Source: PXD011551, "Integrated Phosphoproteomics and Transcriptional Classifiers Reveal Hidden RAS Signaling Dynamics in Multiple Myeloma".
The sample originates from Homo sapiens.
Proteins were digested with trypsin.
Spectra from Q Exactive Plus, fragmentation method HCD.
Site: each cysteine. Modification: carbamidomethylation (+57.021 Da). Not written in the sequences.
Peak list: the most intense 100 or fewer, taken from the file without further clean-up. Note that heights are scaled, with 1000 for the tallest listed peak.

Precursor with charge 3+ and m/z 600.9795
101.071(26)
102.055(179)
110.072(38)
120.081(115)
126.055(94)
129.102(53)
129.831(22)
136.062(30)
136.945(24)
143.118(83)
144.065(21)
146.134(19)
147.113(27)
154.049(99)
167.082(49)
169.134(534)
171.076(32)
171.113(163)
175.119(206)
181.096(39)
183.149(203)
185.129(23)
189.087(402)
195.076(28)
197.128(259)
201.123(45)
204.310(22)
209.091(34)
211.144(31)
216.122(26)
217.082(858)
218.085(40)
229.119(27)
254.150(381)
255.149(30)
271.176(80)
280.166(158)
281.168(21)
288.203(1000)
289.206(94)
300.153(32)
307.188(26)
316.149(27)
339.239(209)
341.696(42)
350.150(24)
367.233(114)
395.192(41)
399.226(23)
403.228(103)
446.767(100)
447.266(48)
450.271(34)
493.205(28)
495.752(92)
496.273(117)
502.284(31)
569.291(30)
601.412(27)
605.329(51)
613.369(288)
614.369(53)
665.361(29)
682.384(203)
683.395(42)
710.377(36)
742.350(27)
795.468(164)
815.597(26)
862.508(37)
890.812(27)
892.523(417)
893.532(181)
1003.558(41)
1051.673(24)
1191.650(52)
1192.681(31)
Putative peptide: SEVPVGLEPIS[Phospho]PLDLR - firm
PTMs: phosphorylation on S11
Mass error: +5.3 ppm
Share of listed intensity explained: 80%
Backbone bonds with an ion: 9 of 15
Organism: Homo sapiens
Residues the ladder does not order: S1-E2, P4-G6, P9-S11, P12-L13
Fragment annotation: imm. E (102.055) | internal-GL-CO (143.118) | internal-VP-CO (169.134) | internal-GL (171.113) | y1 (175.119) | internal-PI-CO (183.149) | a2 (189.087) | internal-VP (197.128) | internal-EV-CO (201.123) | internal-PI (211.144) | b2 (217.082) | b2 iso1 (218.085) | internal-EV (229.119) | internal-PVG (254.150) | y2-NH3 (271.176) | y2 (288.203) | y2 iso1 (289.206) | internal-GLE (300.153) | y5^2 (307.188) | b3 (316.149) | y6-H3PO4^2 (341.696) | internal-PVGL (367.233) | b4-H2O (395.192) | internal-VGLE (399.226) | y3 (403.228) | y8-H3PO4^2 (446.767) | y8-H3PO4^2 iso1 (447.266) | y8^2 (495.752) | internal-PVGLE (496.273) | b6 (569.291) | y5 (613.369) | y5 iso1 (614.369) | b7 (682.384) | y7-H3PO4 (795.468) | y8-H3PO4 (892.523) | y8-H3PO4 iso1 (893.532) | b10-H2O (1003.558) | y11-H3PO4 (1191.650)